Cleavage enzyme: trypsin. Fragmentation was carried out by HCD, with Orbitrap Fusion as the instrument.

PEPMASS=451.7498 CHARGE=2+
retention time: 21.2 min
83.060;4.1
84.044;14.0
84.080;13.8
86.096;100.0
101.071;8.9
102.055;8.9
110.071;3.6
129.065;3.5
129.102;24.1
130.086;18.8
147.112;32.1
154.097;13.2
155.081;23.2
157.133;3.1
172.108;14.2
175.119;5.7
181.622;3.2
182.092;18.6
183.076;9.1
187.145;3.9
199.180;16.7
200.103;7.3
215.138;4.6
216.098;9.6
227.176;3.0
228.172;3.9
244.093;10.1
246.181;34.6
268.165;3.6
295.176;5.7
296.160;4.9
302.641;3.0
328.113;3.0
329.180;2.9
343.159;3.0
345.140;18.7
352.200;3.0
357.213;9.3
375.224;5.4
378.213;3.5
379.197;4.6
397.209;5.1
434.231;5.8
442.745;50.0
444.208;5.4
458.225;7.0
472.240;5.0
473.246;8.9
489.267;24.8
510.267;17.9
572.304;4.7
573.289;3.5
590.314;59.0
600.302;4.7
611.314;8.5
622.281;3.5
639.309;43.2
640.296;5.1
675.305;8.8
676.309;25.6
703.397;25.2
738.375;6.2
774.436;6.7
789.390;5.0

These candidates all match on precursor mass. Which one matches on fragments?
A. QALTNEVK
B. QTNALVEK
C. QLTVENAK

Selected: A, QALTNEVK. Per candidate, the matched b and y ions number 9 for A, 3 for B and 2 for C.

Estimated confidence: near certain, 99%
Annotated peaks:
84.044 → imm. E-H2O
84.080 → imm. K-NH3
86.096 → imm. L/I
101.071 → a1
102.055 → imm. E
129.102 → y1-H2O
130.086 → y1-NH3
147.112 → y1
172.108 → a2
182.092 → b2-H2O
183.076 → b2-NH3
187.145 → internal LT-CO
200.103 → b2
215.138 → internal LT
216.098 → internal TN
228.172 → y2-H2O
244.093 → internal NE
246.181 → y2
295.176 → b3-H2O
296.160 → b3-NH3
329.180 → internal LTN
343.159 → internal NEV
345.140 → internal TNE
352.200 → y6++
357.213 → y3-H2O
375.224 → y3
397.209 → b4-NH3
442.745 → parent-H2O++
444.208 → internal TNEV
458.225 → internal LTNE
472.240 → y4-NH3
489.267 → y4
510.267 → b5-H2O
572.304 → y5-H2O
573.289 → y5-NH3
590.314 → y5
639.309 → b6-H2O
640.296 → b6-NH3
703.397 → y6
738.375 → b7-H2O
774.436 → y7